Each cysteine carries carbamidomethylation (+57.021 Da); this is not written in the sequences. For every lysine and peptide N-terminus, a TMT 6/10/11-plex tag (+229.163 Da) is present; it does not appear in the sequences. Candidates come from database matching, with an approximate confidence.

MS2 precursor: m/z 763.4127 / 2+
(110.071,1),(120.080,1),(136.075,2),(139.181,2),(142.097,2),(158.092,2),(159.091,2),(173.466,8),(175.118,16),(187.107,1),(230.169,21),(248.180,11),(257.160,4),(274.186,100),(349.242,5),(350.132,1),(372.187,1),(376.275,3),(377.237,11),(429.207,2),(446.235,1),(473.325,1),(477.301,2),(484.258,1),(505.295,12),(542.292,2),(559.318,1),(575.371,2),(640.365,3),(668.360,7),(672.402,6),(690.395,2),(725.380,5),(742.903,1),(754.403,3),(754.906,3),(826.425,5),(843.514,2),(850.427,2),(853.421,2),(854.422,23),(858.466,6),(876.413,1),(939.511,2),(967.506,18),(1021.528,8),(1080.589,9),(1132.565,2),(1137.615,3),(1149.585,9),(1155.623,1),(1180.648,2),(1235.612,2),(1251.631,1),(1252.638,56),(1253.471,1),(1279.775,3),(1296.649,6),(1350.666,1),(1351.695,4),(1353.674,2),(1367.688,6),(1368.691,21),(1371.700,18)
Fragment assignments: 175.118 y1 +R, 274.186 y2 +V, 446.235 y4 +GD, 559.318 y5 +L, 672.402 y6 +L, 858.466 y8 +GE, 1021.528 y9 +Y, 1149.585 y10 +Q, 377.237 b1 +F, 505.295 b2 +Q, 668.360 b3 +Y, 725.380 b4 +G, 854.422 b5 +E, 967.506 b6 +L, 1080.589 b7 +L, 1137.615 b8 +G, 1252.638 b9 +D, 1351.695 b10 +V, 158.092 y1-NH3, 257.160 y2-NH3, 372.187 y3-NH3, 429.207 y4-NH3, 542.292 y5-NH3, 1132.565 y10-NH3, 1235.612 b9-NH3, 349.242 a1, 477.301 a2, 640.365 a3, 826.425 a5, 939.511 a6, 754.403 precursor-H2O^2, 754.906 precursor-NH3^2, 350.132 internal YGE, 120.080 imm F, 136.075 imm Y, 230.169 intact tag
Potential peptides: {"FQYGELLGDVR": "99%"}
Modifications: only the fixed ones
Calculated monoisotopic mass: 1524.8139 Da
Mass error: -2.0 ppm
Intensity explained: 77%
Bond coverage: 10 of 10
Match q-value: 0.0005

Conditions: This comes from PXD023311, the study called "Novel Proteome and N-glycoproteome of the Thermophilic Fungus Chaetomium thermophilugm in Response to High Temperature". Material from Thermochaetoides thermophila was analysed. Sample conditions: strain: CGMCC 3.17990; material: mycelium; medium: CCM medium; time: 3 days growth; temperature: 30, 50 and 55 °C mixed in one TMT set; fraction: 5. Protein digestion was performed with trypsin. Precursors were fragmented using HCD; instrument: Q Exactive Plus.